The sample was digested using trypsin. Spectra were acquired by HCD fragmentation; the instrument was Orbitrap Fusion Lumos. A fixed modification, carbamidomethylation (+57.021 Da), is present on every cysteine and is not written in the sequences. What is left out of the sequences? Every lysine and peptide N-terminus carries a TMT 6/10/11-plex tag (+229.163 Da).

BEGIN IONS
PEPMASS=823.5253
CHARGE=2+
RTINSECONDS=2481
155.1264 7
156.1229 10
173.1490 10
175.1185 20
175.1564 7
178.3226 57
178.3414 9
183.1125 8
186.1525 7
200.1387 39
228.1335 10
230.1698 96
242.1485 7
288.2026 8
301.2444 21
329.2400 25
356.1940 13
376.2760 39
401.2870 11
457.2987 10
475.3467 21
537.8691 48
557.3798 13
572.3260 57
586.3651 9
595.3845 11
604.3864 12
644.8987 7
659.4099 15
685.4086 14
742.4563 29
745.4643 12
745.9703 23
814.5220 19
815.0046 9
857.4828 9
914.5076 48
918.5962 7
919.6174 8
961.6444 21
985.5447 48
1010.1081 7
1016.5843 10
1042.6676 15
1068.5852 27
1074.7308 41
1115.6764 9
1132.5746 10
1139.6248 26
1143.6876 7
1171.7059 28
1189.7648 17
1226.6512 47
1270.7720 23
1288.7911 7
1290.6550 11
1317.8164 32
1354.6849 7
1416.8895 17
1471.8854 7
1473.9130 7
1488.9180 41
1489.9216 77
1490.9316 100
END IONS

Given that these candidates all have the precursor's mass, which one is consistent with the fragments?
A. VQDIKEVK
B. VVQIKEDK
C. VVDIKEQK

Choose A, VQDIKEVK. Matched b and y fragment ions: 18 for A, 5 for B and 5 for C.

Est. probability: 99%
Fragment matches:
ion	m/z
y1	376.2760
y2	475.3467
y3	604.3864
y4	961.6444
y5	1074.7308
y5(2+)	537.8691
y6	1189.7648
y6(2+)	595.3845
y7	1317.8164
y7(2+)	659.4099
b1	329.2400
b2	457.2987
b3	572.3260
b4	685.4086
b5	1042.6676
b6	1171.7059
b6(2+)	586.3651
b7	1270.7720
a1	301.2444
precursor-H2O(2+)	814.5220
precursor-NH3(2+)	815.0046
tag ion	230.1698